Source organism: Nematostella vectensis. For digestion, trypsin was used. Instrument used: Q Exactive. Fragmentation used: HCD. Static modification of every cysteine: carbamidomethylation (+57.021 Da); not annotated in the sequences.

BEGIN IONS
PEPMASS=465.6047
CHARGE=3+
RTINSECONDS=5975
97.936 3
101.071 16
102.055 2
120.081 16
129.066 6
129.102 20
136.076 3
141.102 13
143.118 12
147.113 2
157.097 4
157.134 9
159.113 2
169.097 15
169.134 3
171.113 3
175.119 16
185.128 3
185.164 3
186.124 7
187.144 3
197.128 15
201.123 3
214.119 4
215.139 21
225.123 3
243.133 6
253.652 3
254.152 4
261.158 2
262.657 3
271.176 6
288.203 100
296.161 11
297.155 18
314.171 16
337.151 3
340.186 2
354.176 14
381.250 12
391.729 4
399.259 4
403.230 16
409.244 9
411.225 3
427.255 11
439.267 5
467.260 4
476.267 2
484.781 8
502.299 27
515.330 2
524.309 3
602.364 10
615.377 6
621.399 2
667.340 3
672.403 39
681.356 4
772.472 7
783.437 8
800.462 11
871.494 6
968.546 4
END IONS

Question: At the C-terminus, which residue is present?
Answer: R, that is, arginine.

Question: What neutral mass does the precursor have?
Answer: 1393.792 Da, from (m/z − 1.00728) × 3.

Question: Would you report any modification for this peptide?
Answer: Modifications to report: none.

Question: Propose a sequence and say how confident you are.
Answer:
1) EIAIPAQGIVDIR [very high, 99%]

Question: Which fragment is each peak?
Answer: y1 at 175.119 | y2 at 288.203 | y3 at 403.230 | y4 at 502.299 | y5 at 615.377 | y6 at 672.403 | y7 at 800.462 | y8 at 871.494 | y9 at 968.546 | y9^2 at 484.781 | b2 at 243.133 | b3 at 314.171 | b4 at 427.255 | b5 at 524.309 | y2-NH3 at 271.176 | y7-NH3 at 783.437 | y7-H2O^2 at 391.729 | y9-NH3^2 at 476.267 | b2-H2O at 225.123 | b3-H2O at 296.161 | b4-H2O at 409.244 | a1 at 102.055 | a2 at 215.139 | a4 at 399.259 | PA-CO internal at 141.102 | GI-CO internal at 143.118 | IA-CO internal at 157.134 | PA internal at 169.097 | GI internal at 171.113 | IA internal at 185.128 | PAQ internal at 297.155 | PAQG internal at 354.176 | PAQGI internal at 467.260 | Imm-Q at 101.071

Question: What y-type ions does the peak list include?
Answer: y1, y2, y3, y4, y5, y6, y7, y8 and y9.

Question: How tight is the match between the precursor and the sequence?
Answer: The theoretical m/z is 465.6049, which gives an error of -0.5 ppm.